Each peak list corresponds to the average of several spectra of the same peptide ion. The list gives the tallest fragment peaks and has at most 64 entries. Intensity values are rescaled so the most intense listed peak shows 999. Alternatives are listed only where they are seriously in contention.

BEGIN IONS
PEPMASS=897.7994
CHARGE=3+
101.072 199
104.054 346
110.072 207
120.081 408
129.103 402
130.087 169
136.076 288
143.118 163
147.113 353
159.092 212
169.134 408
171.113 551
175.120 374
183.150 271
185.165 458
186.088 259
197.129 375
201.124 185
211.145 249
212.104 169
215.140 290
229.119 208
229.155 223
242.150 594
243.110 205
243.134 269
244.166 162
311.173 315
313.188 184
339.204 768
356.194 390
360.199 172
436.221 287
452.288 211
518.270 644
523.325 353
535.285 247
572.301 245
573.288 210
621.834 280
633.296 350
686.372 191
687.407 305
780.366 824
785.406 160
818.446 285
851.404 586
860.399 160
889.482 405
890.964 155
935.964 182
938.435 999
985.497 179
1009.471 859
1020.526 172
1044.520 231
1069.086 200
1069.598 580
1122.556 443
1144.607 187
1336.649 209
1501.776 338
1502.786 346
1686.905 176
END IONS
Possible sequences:
- IVDSSALTEQVVIDVLASAFDSAGQR (almost certain, 99%)
Molecular formula: C116H191N31O42 | Calculated mass: 2690.3763 Da | Share of listed intensity explained: 34% | Residues whose order the peaks leave open: I1-A6, T8-Q10, V11-I13, D14-V15, S22-A23, G24-Q25
What each peak is: 175.120 is y1 | 360.199 is y3 | 518.270 is y5 | 633.296 is y6 | 780.366 is y7 | 851.404 is y8 | 938.435 is y9 | 1009.471 is y10 | 1122.556 is y11 | 1336.649 is y13 | 573.288 is b6 | 686.372 is b7 | 1044.520 is b10 | 185.165 is a2 | 101.072 is imm(Q) | 120.081 is imm(F)

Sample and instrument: organism=Escherichia coli. MS/MS fragmentation: HCD.